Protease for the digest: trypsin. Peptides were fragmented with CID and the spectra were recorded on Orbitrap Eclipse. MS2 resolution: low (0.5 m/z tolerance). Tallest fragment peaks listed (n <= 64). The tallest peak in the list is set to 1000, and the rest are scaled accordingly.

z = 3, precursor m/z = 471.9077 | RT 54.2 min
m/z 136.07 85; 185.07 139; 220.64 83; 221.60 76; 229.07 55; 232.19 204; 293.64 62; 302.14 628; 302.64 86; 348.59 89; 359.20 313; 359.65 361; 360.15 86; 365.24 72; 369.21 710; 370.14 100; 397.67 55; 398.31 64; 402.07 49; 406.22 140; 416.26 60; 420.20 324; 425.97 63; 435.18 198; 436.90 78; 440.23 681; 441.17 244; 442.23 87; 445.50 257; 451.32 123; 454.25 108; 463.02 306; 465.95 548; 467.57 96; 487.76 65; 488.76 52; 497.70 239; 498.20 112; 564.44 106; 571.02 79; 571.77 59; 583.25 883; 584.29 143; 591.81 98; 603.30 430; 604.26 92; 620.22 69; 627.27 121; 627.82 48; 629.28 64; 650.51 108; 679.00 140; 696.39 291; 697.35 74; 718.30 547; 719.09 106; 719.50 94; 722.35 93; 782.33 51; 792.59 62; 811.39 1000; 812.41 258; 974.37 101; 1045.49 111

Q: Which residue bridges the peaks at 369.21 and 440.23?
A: For a gap of 71.02, the match is alanine (A), with residue mass 71.04.

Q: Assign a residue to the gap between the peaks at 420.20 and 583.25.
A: The gap comes to 163.05. The residue that fits is tyrosine (Y), residue mass 163.06.

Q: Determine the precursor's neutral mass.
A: M = (m/z − 1.00728) × 3 = 1412.701 Da.

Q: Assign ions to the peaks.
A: 232.19 = y2, 369.21 = y3, 185.07 = y3^2, 440.23 = y4, 220.64 = y4^2, 603.30 = y5, 302.14 = y5^2, 718.30 = y6, 359.65 = y6^2, 416.26 = y7^2, 497.70 = y8^2, 420.20 = b1, 583.25 = b2, 696.39 = b3, 811.39 = b4, 406.22 = b4^2, 974.37 = b5, 487.76 = b5^2, 1045.49 = b6, 591.81 = b7^2, 620.22 = b8^2, 465.95 = parent-H2O^3, 136.07 = Imm-Y, 370.14 = y3+i, 441.17 = y4+i, 584.29 = b2+i, 604.26 = y5+i, 697.35 = b3+i, 812.41 = b4+i

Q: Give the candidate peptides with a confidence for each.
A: [+304.2071]-DYLDYAHGR (0.99)

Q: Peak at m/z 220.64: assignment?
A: m/z 220.64 corresponds to y4^2, i.e. the last 4 residues (AHGR), charge 2+.

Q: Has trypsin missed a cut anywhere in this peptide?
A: No.

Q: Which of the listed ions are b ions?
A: b1, b2, b3, b4, b5, b6, b7 and b8.

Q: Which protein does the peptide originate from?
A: ATP-grasp domain-containing protein (KY5_4565, A0A291QDP5), residues 14 to 22.